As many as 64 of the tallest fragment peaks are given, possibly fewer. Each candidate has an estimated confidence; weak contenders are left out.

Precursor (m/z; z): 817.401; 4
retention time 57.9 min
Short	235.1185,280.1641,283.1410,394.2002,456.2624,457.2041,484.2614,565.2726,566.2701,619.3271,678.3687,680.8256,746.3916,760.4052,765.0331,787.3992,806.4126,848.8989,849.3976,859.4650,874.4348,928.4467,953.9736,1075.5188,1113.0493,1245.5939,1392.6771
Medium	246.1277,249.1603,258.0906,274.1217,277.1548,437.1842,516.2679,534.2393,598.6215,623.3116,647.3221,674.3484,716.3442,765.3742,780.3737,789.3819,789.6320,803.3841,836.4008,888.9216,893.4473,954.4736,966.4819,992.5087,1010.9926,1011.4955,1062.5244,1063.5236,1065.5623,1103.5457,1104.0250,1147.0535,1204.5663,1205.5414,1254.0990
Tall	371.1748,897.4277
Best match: LPC[Carbamidomethyl]IYLVDSGGANLPHQADVFPDRDHFGR (confidence 99%)
Mods: carbamidomethylation on C3; Chemical formula: C145H216N42O43S; Calculated mass: 3265.5727 Da; Intensity explained: 72%; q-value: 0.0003; Stretches of unproven order: L1-C3, G10-A12, N13-L14, V20-D23, R24-D25, H26-R29
Ions assigned: 235.1185 int. PH; 246.1277 int. C[Carbamidomethyl]I-CO; 249.1603 int. IY-CO; 258.0906 int. PC[Carbamidomethyl]; 274.1217 int. C[Carbamidomethyl]I; 277.1548 int. IY; 371.1748 b3; 394.2002 y6++; 437.1842 int. C[Carbamidomethyl]IY; 456.2624 a4; 484.2614 b4; 516.2679 y4; 534.2393 int. PC[Carbamidomethyl]IY; 565.2726 y9-NH3++; 566.2701 y14+++; 598.6215 y15+++; 619.3271 a5; 623.3116 y10++; 647.3221 b5; 680.8256 y11++; 716.3442 y12++; 746.3916 int. PC[Carbamidomethyl]IYLV; 760.4052 b6; 765.0331 y21+++; 765.3742 y21+++ iso1; 780.3737 y13++; 787.3992 y6; 803.3841 y22+++; 836.4008 y23+++; 848.8989 y14++; 849.3976 y14++ iso1; 859.4650 b7; 888.9216 y15-NH3++; 897.4277 y15++; 928.4467 y25+++; 953.9736 b18++; 954.4736 b18++ iso1; 1010.9926 y17++; 1011.4955 b19++; 1103.5457 y20++; 1147.0535 y21++; 1204.5663 y22++; 1254.0990 y23++

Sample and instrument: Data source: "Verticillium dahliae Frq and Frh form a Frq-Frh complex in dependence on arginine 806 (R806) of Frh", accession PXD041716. In terms of species, the sample is from Verticillium dahliae JR2. Sample details: strain: JR2; material: mycelium; medium: simulated xylem medium (liquid); time: 2 days. Digested with trypsin. Instrument used: Q Exactive HF. Fragmentation used: HCD.